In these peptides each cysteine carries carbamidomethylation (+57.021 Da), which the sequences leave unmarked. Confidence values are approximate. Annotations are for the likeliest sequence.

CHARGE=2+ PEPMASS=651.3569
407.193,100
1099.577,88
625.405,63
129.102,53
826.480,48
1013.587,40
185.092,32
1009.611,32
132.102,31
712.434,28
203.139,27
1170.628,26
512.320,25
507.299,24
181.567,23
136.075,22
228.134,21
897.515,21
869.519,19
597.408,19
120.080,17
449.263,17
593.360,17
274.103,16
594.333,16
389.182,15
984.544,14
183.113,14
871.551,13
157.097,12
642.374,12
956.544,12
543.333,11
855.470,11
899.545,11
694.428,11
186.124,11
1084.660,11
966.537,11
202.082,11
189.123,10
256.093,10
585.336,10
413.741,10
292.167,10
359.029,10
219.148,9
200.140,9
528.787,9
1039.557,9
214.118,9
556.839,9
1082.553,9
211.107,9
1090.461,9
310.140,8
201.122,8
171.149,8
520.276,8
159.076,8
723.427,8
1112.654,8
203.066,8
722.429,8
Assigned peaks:
y1 +L	132.102
y2 +A	203.139
b4	512.320
b5 +I	625.405
b6 +S	712.434
b7 +N	826.480
b7++	413.741
b8 +A	897.515
b8++	449.263
b9 +S	984.544
b10 +D	1099.577
b11 +A	1170.628
b6-H2O	694.428
b9-H2O	966.537
b10-NH3	1082.553
a5	597.408
a8	869.519
int(ASD-H2O)	256.093
int(ASD)	274.103
Candidate sequences:
1. LRELISNASDAL (tentative)
2. IRELISNASDAL (tentative)
Measured neutral mass: 1300.699 Da

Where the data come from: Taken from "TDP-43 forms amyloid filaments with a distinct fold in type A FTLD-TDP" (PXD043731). The sample was sourced from Homo sapiens. The protein sample was treated with chymotrypsin for digestion. MS/MS on Orbitrap Eclipse, fragmentation by HCD.